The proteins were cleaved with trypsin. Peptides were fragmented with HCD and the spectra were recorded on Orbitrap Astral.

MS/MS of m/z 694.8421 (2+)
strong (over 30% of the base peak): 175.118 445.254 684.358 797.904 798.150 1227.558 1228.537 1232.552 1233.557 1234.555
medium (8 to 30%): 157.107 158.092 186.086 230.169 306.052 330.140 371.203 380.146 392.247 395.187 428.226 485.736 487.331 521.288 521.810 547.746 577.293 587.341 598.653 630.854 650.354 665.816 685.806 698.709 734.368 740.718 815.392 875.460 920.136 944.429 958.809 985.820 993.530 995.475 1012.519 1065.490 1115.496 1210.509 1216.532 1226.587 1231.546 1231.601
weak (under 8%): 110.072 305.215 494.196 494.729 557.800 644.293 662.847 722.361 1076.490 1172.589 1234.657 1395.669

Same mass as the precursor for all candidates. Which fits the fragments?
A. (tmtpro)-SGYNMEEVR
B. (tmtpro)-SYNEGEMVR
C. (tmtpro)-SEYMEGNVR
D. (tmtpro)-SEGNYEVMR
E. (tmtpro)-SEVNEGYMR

Candidate C.

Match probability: 0.99
Interpreted peaks:
175.12  y1
445.25  y4
392.25  b1
521.29  b2
684.36  b3
815.39  b4
944.43  b5
1115.50  b7
157.11  y1-18
158.09  y1-17
371.20  y3-17
428.23  y4-17
305.22  cleaved tag